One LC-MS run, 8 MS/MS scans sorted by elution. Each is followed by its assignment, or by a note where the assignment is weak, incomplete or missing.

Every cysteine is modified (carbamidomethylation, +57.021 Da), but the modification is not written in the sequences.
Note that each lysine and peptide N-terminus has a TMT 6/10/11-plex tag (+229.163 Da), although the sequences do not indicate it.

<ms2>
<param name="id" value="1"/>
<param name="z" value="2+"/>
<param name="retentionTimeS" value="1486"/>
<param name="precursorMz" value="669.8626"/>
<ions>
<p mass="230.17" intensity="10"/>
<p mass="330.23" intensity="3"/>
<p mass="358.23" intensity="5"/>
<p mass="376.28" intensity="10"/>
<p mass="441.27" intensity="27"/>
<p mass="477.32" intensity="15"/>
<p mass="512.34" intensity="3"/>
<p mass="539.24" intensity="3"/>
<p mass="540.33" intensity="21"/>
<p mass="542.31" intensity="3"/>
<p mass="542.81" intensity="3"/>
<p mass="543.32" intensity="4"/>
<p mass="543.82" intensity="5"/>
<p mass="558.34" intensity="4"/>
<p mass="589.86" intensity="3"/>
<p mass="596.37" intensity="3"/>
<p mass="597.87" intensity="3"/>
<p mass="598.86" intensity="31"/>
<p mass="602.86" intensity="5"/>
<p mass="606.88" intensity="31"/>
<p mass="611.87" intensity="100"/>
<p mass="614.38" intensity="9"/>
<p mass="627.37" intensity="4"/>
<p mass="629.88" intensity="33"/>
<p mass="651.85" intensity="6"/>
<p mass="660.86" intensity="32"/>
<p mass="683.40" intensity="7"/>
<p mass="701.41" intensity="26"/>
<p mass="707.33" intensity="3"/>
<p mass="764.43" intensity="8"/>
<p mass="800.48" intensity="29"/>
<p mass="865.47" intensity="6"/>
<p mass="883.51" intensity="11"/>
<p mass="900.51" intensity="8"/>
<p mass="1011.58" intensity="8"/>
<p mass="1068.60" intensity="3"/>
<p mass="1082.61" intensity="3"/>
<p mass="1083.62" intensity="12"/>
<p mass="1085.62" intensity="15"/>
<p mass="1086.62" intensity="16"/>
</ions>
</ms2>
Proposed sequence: GAT[Phospho]VSHTK [almost certain, 99%]
Mods: phosphorylation on T3 | Elemental formula: C49[13C]8H98N13[15N]2O19P | Backbone bonds with an ion: 6 of 7 | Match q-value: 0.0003 | Residues the ladder does not order: G1-A2
Matched peaks: precursor-H2O 2+ 660.86 | y5 800.48 | b3-H3PO4 441.27 | y4 701.41 | b4-H3PO4 540.33 | y2 477.32 | y1 376.28 | whole tag 230.17 | y3 614.38 | b6-H3PO4 764.43 | y4-H2O 683.40 | b7-H3PO4 865.47 | b2 358.23 | b5-H3PO4 627.37 | y3-H2O 596.37 | b3 539.24 | a2 330.23 | b5-H2O 707.33

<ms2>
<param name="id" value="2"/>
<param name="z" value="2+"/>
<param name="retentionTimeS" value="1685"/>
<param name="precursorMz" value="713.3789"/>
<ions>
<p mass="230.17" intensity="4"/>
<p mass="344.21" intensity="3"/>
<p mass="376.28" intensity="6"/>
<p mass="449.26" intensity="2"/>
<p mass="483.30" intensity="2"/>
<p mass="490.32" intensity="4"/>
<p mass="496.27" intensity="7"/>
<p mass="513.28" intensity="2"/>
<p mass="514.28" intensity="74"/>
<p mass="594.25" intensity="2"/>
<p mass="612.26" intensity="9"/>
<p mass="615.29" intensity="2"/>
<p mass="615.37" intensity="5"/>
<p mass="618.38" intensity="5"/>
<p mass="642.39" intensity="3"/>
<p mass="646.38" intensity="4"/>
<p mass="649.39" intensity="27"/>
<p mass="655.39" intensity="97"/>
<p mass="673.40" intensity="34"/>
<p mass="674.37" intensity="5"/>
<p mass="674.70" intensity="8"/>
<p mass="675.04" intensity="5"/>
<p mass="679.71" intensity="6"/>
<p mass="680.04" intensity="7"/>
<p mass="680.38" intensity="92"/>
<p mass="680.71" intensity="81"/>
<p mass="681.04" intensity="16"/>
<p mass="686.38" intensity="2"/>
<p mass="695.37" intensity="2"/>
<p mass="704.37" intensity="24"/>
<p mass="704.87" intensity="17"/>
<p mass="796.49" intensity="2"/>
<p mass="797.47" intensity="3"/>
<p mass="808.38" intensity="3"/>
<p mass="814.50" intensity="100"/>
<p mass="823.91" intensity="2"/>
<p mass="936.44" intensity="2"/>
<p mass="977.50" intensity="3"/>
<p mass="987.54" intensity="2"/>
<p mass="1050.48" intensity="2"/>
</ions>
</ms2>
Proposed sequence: NST[Phospho]PVQNK [more likely than not, 80%] / NS[Phospho]TPVQNK [less likely, 15%]
Matched peaks, assuming the first: y5 814.50 | b3-H3PO4 514.28 | precursor-H2O 2+ 704.37 | precursor-NH3 2+ 704.87 | b3 612.26 | y1 376.28 | y3 618.38 | y2 490.32 | whole tag 230.17 | b5 808.38 | b1 344.21 | y6-H2O 977.50 | y5-NH3 797.47 | b6 936.44 | b7 1050.48 | b3-H2O 594.25

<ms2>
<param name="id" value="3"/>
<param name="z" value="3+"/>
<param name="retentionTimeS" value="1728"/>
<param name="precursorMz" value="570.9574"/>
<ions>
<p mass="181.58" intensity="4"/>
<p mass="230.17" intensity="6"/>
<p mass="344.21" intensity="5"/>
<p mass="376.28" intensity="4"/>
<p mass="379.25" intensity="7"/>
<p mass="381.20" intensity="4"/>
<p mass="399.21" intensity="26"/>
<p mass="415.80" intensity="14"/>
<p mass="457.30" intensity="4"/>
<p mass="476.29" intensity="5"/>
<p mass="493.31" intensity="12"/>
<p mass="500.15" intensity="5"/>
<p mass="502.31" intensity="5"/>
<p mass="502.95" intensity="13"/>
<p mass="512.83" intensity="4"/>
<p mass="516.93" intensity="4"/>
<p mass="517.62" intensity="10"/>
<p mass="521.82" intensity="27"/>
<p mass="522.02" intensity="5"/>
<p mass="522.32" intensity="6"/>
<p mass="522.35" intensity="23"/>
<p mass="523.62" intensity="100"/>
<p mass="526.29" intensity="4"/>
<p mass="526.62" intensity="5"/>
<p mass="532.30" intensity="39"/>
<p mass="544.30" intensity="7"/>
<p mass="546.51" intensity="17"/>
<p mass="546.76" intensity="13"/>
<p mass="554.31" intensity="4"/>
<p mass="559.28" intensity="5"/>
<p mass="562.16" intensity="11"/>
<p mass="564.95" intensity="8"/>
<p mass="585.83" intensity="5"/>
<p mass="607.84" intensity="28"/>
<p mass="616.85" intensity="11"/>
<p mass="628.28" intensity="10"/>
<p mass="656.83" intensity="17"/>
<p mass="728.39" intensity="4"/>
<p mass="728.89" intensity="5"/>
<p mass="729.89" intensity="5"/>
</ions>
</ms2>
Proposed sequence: KTS[Phospho]LDNDHSR [more likely than not, 70%] / KT[Phospho]SLDNDHSR [less likely, 20%]
Matched peaks, assuming the first: b7-H3PO4 2+ 607.84 | y3 399.21 | b7 2+ 656.83 | b5-H3PO4 2+ 493.31 | y5 628.28 | precursor-H2O 3+ 564.95 | b3-H3PO4 2+ 379.25 | whole tag 230.17 | y3-H2O 381.20

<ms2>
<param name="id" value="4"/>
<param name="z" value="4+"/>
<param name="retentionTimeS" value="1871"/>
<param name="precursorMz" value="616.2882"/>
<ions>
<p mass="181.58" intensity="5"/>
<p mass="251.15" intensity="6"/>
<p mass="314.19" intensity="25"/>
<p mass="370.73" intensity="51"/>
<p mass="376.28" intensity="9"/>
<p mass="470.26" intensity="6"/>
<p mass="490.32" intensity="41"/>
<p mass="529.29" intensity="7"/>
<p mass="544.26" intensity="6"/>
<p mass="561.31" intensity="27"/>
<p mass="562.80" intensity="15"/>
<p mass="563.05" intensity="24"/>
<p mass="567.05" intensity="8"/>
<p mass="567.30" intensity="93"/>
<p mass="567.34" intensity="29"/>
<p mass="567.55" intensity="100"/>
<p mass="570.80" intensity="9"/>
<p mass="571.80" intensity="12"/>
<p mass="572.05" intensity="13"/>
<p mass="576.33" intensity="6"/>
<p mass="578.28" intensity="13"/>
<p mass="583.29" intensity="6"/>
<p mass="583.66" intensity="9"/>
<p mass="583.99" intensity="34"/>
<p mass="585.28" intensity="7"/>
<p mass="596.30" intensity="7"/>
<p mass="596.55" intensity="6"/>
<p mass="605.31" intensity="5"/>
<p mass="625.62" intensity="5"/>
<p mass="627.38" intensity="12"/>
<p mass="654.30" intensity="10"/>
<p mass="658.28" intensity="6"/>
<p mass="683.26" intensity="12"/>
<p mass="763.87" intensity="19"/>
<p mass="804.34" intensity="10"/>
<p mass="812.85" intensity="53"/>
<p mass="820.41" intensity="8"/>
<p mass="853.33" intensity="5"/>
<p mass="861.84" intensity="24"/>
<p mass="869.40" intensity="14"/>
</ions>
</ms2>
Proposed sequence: NGS[Phospho]DKDS[Phospho]GNNDIHNK [almost certain, 99%]
Mods: phosphorylation on S3 and phosphorylation on S7 | Elemental formula: C86[13C]12H161N26[15N]3O40P2 | Backbone bonds with an ion: 7 of 14 | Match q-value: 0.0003 | Residues the ladder does not order: N1-D4, K5-D6, G8-D11
Matched peaks: b11-H3PO4 2+ 812.85 | y4 2+ 370.73 | y2 490.32 | y3 2+ 314.19 | b11 2+ 861.84 | b12-H3PO4 2+ 869.40 | b6 2+ 578.28 | y3 627.38 | b4 683.26 | y9 2+ 654.30 | y1 376.28 | y8 2+ 570.80 | b6-H3PO4 2+ 529.29 | b4-H3PO4 585.28 | b13 3+ 658.28 | IH internal 251.15 | b3-H3PO4 470.26 | b11-NH3 2+ 853.33 | y9-H3PO4 2+ 605.31

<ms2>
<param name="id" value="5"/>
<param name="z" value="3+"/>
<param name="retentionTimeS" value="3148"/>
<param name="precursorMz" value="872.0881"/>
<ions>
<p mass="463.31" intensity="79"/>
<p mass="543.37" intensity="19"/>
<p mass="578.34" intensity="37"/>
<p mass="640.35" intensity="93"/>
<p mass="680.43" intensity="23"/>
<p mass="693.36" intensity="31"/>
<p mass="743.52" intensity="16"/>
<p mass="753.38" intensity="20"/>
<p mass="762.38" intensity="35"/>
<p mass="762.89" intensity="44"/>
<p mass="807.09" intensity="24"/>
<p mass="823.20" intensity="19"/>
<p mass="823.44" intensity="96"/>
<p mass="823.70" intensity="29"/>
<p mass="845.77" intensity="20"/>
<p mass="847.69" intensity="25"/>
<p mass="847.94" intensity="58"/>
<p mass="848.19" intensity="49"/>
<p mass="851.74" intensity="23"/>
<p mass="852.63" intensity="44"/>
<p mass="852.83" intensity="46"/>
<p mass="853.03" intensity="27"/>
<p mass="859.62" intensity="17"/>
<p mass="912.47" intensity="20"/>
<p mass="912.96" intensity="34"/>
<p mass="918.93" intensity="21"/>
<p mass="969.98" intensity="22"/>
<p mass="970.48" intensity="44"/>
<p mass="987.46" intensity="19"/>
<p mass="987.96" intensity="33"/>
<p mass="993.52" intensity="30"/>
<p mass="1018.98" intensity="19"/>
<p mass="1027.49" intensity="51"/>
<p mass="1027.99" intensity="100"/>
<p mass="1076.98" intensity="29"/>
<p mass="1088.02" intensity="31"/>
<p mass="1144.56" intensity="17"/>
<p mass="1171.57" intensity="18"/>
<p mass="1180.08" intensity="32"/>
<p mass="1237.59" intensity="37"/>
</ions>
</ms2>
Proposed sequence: LSIHS[Phospho]EDEDNKDDDSK [highly likely, 90%]
Mods: phosphorylation on S5 | Elemental formula: C97[13C]12H176N24[15N]3O44P | Backbone bonds with an ion: 7 of 15 | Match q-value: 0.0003 | Residues the ladder does not order: L1-I3, S5-D7, E8-D9, N10-D12, S15-K16
Matched peaks: b14-H3PO4 2+ 13C 1027.99 | y7 2+ 640.35 | y2 463.31 | b14-H3PO4 2+ 1027.49 | b13-H3PO4 2+ 13C 970.48 | y9 2+ 13C 762.89 | b9-H3PO4 1237.59 | y3 578.34 | y9 2+ 762.38 | b12-H3PO4 2+ 13C 912.96 | y13-H3PO4 2+ 13C 987.96 | y4 693.36 | b7-H3PO4 993.52 | b4 680.43 | b13-H3PO4 2+ 969.98 | y12-H3PO4 2+ 918.93 | y9-H2O 2+ 753.38 | b12-H3PO4 2+ 912.47 | y13-H3PO4 2+ 987.46 | b3 543.37

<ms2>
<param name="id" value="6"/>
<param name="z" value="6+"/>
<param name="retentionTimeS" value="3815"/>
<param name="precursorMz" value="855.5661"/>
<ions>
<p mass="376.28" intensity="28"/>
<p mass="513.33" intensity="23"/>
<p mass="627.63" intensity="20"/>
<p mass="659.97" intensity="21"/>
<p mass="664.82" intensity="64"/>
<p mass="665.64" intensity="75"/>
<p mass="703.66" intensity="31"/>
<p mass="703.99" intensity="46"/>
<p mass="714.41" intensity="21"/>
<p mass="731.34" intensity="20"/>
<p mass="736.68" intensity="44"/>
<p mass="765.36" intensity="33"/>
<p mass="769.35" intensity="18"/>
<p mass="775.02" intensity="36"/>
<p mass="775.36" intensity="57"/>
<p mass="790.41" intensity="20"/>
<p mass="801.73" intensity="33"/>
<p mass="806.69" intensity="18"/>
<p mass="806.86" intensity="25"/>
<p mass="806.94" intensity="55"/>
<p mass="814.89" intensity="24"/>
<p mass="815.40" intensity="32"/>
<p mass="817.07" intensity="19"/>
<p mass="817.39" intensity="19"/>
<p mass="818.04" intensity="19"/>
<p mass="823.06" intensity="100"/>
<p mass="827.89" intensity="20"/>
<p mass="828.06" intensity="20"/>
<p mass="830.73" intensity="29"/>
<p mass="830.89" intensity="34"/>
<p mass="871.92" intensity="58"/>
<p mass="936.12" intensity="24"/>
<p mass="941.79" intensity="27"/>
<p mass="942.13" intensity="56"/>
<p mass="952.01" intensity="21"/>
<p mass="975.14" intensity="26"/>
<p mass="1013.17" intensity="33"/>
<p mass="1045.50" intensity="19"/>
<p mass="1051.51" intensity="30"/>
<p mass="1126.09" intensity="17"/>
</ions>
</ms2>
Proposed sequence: NDRNNEQLDSNVNHDNVDENNTNSFYNKIS[Phospho]NEQSNHK [less likely, 35%] / NDRNNEQLDSNVNHDNVDENNTNS[Phospho]FYNKISNEQSNHK [less likely, 35%] / NDRNNEQLDSNVNHDNVDENNT[Phospho]NSFYNKISNEQSNHK [less likely, 10%] / NDRNNEQLDSNVNHDNVDENNTNSFYNKISNEQS[Phospho]NHK [less likely, 5%]
Matched peaks, assuming the first: b15 3+ 665.64 | b9 2+ 664.82 | b13 2+ 871.92 | b18 3+ 13C 775.36 | b16 3+ 13C 703.99 | b17 3+ 736.68 | b18 3+ 775.02 | b11 2+ 765.36 | b12 2+ 13C 815.40 | b16 3+ 703.66 | y1 376.28 | b12 2+ 814.89 | y19 3+ 936.12 | y2 513.33 | y4 714.41 | y16 3+ 817.07 | y22 3+ 1045.50 | b19 3+ 818.04

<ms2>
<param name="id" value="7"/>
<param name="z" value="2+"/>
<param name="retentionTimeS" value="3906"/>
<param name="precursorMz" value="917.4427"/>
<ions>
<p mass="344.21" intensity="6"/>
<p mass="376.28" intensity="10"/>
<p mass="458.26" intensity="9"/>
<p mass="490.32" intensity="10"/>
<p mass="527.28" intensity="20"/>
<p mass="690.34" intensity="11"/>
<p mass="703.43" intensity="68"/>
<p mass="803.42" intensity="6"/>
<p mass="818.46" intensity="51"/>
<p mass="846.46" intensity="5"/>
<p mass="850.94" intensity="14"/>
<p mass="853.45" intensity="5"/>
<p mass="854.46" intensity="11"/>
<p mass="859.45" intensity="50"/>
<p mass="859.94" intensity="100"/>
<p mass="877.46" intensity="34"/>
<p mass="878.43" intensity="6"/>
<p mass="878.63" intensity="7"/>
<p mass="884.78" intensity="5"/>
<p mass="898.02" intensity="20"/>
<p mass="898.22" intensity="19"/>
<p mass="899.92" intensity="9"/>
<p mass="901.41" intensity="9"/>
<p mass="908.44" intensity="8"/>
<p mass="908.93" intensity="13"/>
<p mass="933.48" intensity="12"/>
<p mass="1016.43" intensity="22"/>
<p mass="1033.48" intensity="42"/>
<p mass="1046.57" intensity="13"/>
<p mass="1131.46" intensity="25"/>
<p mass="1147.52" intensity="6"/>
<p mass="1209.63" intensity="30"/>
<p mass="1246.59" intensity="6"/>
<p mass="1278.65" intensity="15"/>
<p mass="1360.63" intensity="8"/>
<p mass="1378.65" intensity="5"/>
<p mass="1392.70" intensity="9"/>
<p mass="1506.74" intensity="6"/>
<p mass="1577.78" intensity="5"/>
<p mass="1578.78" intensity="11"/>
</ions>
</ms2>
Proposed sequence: NNS[Phospho]YLDDNVNK [almost certain, 99%]
Mods: phosphorylation on S3 | Elemental formula: C69[13C]8H123N18[15N]2O29P | Backbone bonds with an ion: 9 of 10 | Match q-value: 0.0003 | Residues the ladder does not order: N8-V9
Matched peaks: y4 703.43 | y5 818.46 | b7-H3PO4 1033.48 | y8 1209.63 | b7 1131.46 | b6 1016.43 | b3-H3PO4 527.28 | y9-H3PO4 1278.65 | y7 1046.57 | precursor-NH3 2+ 908.93 | y6 933.48 | b4-H3PO4 690.34 | y2 490.32 | y1 376.28 | y10-H3PO4 1392.70 | b2 458.26 | b5 901.41 | precursor-H2O 2+ 908.44 | b10-H3PO4 1360.63 | b5-H3PO4 803.42 | b1 344.21 | b9-H3PO4 1246.59 | b8-H3PO4 1147.52

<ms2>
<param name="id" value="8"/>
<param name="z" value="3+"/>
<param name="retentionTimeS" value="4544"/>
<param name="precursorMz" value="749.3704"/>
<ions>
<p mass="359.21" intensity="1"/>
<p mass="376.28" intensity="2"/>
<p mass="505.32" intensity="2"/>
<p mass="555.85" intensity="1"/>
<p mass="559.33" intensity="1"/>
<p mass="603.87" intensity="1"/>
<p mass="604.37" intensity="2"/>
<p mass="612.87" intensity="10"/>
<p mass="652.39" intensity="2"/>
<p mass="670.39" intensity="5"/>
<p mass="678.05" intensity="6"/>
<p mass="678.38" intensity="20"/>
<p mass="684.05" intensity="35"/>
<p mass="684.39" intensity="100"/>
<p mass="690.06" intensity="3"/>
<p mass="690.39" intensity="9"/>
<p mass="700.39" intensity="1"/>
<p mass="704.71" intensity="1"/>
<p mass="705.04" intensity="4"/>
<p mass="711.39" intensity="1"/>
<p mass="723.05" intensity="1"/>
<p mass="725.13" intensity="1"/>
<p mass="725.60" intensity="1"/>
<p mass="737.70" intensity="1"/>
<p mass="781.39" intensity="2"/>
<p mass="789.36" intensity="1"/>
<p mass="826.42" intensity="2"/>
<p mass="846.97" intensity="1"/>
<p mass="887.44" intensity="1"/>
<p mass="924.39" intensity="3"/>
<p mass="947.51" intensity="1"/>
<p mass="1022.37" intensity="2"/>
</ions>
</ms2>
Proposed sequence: ESIS[Phospho]T[Phospho]DNTKFEK [more likely than not, 65%] / ES[Phospho]IS[Phospho]TDNTKFEK [less likely, 15%] / ES[Phospho]IST[Phospho]DNTKFEK [less likely, 10%]
Matched peaks, assuming the first: y6 2+ 612.87 | y7 2+ 670.39 | b6-H3PO4 924.39 | y3 652.39 | y2 505.32 | y1 376.28 | b6 1022.37 | b1 359.21 | y5 2+ 555.85 | b3 559.33 | y6-H2O 2+ 603.87

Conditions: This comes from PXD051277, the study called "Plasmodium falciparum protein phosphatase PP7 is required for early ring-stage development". The sample was prepared from Plasmodium falciparum 3D7. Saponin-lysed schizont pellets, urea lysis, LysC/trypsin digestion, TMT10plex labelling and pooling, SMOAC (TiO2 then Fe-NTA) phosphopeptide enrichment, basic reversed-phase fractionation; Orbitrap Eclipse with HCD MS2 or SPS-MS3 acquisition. For digestion, trypsin was used. Instrument: Orbitrap Eclipse, CID.